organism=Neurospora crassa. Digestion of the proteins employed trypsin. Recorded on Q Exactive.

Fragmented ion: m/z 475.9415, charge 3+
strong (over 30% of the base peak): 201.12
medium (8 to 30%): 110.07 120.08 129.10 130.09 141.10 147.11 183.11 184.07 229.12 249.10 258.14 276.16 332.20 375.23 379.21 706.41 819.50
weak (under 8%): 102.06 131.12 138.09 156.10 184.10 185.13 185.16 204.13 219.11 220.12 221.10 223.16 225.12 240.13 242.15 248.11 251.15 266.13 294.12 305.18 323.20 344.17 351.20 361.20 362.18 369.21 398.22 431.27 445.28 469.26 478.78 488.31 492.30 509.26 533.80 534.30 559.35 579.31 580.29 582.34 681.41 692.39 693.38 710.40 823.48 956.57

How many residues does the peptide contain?
Residue count: 12.

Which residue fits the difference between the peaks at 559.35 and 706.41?
Difference 147.06, in line with phenylalanine (F) (residue mass 147.07).

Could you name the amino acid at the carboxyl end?
Lysine, K.

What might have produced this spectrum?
{"DLLQHLFALVEK": 0.99}

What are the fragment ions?
  201.12 a_2
  110.07 Imm-H
  258.14 y_2-H2O
  147.11 y_1
  706.41 y_6
  129.10 y_1-H2O
  229.12 b_2
  276.16 y_2
  130.09 y_1-NH3
  379.21 internal LQH
  120.08 Imm-F
  819.50 y_7
  375.23 y_3
  332.20 internal LFA
  251.15 internal HL
  478.78 y_8²⁺
  223.16 internal HL-CO
  559.35 y_5
  956.57 y_8
  534.30 y_9-NH3²⁺
  488.31 y_4
  533.80 y_9-H2O²⁺
  469.26 internal HLFA
  242.15 internal LQ
  219.11 internal FA
  185.13 internal AL
  492.30 internal LLQH
  102.06 Imm-E
  445.28 internal LFAL
  431.27 internal FALV
  398.22 internal HLF
  266.13 internal QH

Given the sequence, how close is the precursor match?
Referenced to the computed m/z of 475.9415, the error is -0.1 ppm.

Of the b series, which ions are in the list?
b2.

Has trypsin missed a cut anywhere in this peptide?
The peptide contains none.

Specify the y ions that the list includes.
y1, y2, y3, y4, y5, y6, y7 and y8.